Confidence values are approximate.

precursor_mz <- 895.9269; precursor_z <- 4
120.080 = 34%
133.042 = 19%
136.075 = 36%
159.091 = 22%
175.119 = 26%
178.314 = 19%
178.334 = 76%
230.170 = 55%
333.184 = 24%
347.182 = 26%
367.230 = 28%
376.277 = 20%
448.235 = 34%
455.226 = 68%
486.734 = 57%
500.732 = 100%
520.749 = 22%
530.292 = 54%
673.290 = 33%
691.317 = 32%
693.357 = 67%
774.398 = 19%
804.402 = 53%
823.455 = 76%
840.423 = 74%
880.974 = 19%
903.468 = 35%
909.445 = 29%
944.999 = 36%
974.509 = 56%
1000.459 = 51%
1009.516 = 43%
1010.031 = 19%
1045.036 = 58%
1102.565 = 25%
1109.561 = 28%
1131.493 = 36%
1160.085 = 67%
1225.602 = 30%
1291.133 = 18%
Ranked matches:
1) (+229.16)-HYYFC(+57.02)MMTEAEQDK(+229.16)WQAVLQDC(+57.02)IR (99%)
PTMs: a TMT 6/10/11-plex tag on the N-terminus, carbamidomethylation on C5, a TMT 6/10/11-plex tag on K14 and carbamidomethylation on C22
Monoisotopic mass: 3579.6813 Da
Precursor error: -0.8 ppm
Intensity explained: 78%
Bond coverage: 20 of 23
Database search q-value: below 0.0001
Species: Homo sapiens
Neutral mass: 3579.678 Da
Residues whose order the peaks leave open: K14-W15, Q20-D21, C22-I23
Identified fragments:
m/z 120.080: F immonium
m/z 133.042: C(cam) immonium
m/z 136.075: Y immonium
m/z 159.091: W immonium
m/z 175.119: y1
m/z 230.170: intact tag
m/z 347.182: b3^2+
m/z 367.230: b1
m/z 448.235: y3
m/z 500.732: b5^2+
m/z 530.292: b2
m/z 673.290: b8-18^2+
m/z 691.317: y5
m/z 693.357: b3
m/z 804.402: y6
m/z 823.455: y11^2+
m/z 840.423: b4
m/z 880.974: y12^2+
m/z 903.468: y7
m/z 944.999: y13^2+
m/z 974.509: y8
m/z 1000.459: b5
m/z 1009.516: y14^2+
m/z 1045.036: y15^2+
m/z 1102.565: y9
m/z 1109.561: y16^2+
m/z 1131.493: b6
m/z 1160.085: y17^2+
m/z 1225.602: y18^2+
m/z 1291.133: y19^2+

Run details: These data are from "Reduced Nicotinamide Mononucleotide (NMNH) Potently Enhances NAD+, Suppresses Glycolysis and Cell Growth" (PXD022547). Organism: Homo sapiens. Experimental condition: material: cultured cells. Protease used: trypsin. MS instrument: Orbitrap Fusion Lumos | fragmentation: HCD.